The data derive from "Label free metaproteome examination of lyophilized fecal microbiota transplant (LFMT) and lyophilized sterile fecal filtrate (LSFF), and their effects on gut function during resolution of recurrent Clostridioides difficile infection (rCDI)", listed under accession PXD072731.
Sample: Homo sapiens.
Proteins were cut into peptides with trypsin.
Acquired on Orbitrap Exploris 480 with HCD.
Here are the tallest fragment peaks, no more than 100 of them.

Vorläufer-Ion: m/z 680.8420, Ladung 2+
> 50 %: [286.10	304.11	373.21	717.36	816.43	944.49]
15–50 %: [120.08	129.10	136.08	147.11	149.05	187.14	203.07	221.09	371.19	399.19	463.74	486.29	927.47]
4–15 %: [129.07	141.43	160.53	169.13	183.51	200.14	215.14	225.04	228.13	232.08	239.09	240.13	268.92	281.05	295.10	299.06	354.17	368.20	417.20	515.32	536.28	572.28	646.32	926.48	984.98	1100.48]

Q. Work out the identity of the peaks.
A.
* 129.10 = y1-H2O
* 147.11 = y1
* 187.14 = TI-CO internal
* 200.14 = QV-CO internal
* 203.07 = b2
* 215.14 = TI internal
* 228.13 = QV internal
* 232.08 = AC(cam) internal
* 286.10 = b3-H2O
* 304.11 = b3
* 373.21 = y3
* 399.19 = b4-H2O
* 417.20 = b4
* 463.74 = y8-H2O++
* 486.29 = y4
* 646.32 = y5
* 717.36 = y6
* 816.43 = y7
* 926.48 = y8-H2O
* 944.49 = y8

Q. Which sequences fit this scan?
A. {"SDTIQVAC(cam)LPEK": 0.99}

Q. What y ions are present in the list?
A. y1, y3, y4, y5, y6, y7 and y8.

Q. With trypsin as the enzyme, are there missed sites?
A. It has none.

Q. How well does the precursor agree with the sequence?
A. Against the calculated m/z of 680.8425, the error is -0.7 ppm.

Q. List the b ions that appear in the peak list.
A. b2, b3 and b4.